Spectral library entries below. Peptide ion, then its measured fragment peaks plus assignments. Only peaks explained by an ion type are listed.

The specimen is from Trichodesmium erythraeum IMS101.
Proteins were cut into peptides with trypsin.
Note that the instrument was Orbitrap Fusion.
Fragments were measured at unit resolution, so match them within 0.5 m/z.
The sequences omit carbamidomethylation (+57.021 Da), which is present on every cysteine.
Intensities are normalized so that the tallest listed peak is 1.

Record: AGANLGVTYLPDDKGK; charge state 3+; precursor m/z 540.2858
129.1(0.20) <b2>
136.1(0.23) <Y immonium>
200.2(0.08) <b3>
204.2(0.06) <y2>
314.1(0.08) <b4>
330.2(0.14) <y6++>
332.2(0.13) <y3>
427.2(0.07) <b5>
447.3(0.21) <y4>
456.2(0.15) <a6>
467.2(0.08) <b6-NH3>
562.3(0.11) <y5>
566.3(0.07) <b7-NH3>
583.2(0.05) <b7>
641.3(0.09) <y6-H2O>
659.3(1.00) <y6>
660.3(0.31) <y6 13C>
666.3(0.08) <b8-H2O>
684.3(0.05) <b8>
772.4(0.26) <y7>
773.4(0.10) <y7 13C>
935.4(0.13) <y8>
936.4(0.07) <y8 13C>
1036.5(0.17) <y9>
1037.5(0.08) <y9 13C>
1192.5(0.08) <y11>
1193.5(0.05) <y11 13C>
Reliability: near certain